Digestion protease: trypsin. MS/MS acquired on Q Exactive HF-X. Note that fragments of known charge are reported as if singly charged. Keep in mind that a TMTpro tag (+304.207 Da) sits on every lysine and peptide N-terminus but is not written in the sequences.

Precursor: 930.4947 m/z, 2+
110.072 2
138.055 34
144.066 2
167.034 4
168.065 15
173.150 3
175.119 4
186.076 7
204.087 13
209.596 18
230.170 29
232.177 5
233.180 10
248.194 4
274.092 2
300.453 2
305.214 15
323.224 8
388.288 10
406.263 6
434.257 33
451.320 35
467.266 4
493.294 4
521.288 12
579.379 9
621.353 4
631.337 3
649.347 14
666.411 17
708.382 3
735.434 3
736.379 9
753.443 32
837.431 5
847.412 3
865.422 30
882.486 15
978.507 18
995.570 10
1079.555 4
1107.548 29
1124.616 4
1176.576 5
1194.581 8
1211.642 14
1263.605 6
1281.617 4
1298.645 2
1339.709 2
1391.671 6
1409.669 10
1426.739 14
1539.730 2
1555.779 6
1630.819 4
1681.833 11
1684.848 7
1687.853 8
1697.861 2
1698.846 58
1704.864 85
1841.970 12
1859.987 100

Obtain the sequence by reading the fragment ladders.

From precursor m/z 930.4947 and charge 2+, the neutral mass comes to 1858.975 Da.

From the C-terminus, the y series, with water plus one proton (19.018) as its origin:
y1 451.320: +432.302 = K(+304.21)
y2 579.379: +128.059 = Q
y3 666.411: +87.032 = S
y4 753.443: +87.032 = S
y5 882.486: +129.043 = E
y6 995.570: +113.084 = L/I
y7 1124.616: +129.046 = E
y8 1211.642: +87.026 = S
y9 1339.709: +128.067 = Q
y10 1426.739: +87.030 = S
MH+ minus the last y ion: 433.24 = E with the terminal +304.21

The b ladder begins at 1.007 (a proton) and is read from the N-terminus:
b1 434.257: +433.250 = E with the terminal +304.21
b2 521.288: +87.031 = S
b3 649.347: +128.059 = Q
b4 736.379: +87.032 = S
b5 865.422: +129.043 = E
b6 978.507: +113.085 = L/I
b7 1107.548: +129.041 = E
b8 1194.581: +87.033 = S
b9 1281.617: +87.036 = S
b10 1409.669: +128.052 = Q
From the last b ion up to MH+ less water: 432.30 = K(+304.21)

With a calculated mass of 1858.977 Da, ESQSELESSQK is the matched peptide. Note that the steps do not separate L from I.

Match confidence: very high, 99%
Explained peaks: 305.214 -> intact tag, 406.263 -> a1, 434.257 -> b1, 451.320 -> y1, 493.294 -> a2, 521.288 -> b2, 579.379 -> y2, 621.353 -> a3, 631.337 -> b3-H2O, 649.347 -> b3, 666.411 -> y3, 708.382 -> a4, 735.434 -> y4-H2O, 736.379 -> b4, 753.443 -> y4, 837.431 -> a5, 847.412 -> b5-H2O, 865.422 -> b5, 882.486 -> y5, 978.507 -> b6, 995.570 -> y6, 1079.555 -> a7, 1107.548 -> b7, 1124.616 -> y7, 1176.576 -> b8-H2O, 1194.581 -> b8, 1211.642 -> y8, 1263.605 -> b9-H2O, 1281.617 -> b9, 1339.709 -> y9, 1391.671 -> b10-H2O, 1409.669 -> b10, 1426.739 -> y10, 1859.987 -> p